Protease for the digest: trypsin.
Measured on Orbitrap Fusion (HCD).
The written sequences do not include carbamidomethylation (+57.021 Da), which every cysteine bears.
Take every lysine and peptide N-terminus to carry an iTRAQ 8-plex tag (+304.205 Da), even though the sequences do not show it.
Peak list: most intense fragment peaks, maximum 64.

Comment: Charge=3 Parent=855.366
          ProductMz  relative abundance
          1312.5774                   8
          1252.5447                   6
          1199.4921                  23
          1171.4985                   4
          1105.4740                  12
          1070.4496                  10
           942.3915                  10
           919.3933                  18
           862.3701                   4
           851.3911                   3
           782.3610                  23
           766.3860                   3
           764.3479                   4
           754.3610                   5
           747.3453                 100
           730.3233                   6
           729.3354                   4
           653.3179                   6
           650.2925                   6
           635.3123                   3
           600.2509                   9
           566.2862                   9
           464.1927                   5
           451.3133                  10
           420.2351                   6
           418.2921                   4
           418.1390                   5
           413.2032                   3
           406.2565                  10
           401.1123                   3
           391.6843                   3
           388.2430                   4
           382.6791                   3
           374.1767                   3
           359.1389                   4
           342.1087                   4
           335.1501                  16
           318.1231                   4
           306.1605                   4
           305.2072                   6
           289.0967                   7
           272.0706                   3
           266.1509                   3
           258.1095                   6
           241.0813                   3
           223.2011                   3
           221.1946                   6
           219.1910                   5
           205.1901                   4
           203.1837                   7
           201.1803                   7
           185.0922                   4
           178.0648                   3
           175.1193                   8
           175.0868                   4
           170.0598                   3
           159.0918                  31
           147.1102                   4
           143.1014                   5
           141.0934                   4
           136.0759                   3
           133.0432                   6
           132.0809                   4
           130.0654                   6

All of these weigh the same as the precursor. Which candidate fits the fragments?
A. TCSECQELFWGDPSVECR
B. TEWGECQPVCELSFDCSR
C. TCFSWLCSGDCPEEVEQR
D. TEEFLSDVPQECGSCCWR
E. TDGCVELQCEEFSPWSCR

Candidate A. Count of matched b and y ions: 18 for A, 2 for B, 4 for C, 2 for D and 3 for E.

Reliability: high, 99%
Identified fragments: {"y1": 175.1193, "y2": 335.1501, "y3": 464.1927, "y5": 650.2925, "y6": 747.3453, "y6++": 374.1767, "y7": 862.3701, "y8": 919.3933, "y9": 1105.4740, "y10": 1252.5447, "b1": 406.2565, "b2": 566.2862, "b3": 653.3179, "b4": 782.3610, "b5": 942.3915, "b6": 1070.4496, "b7": 1199.4921, "b8": 1312.5774, "y2-NH3": 318.1231, "y6-H2O": 729.3354, "y6-NH3": 730.3233, "b3-H2O": 635.3123, "b4-H2O": 764.3479, "a7": 1171.4985, "internal PS": 185.0922, "internal QE": 258.1095, "internal CQ": 289.0967, "internal PSVE": 413.2032, "internal ECQ": 418.1390, "C(cam) immonium": 133.0432, "W immonium": 159.0918}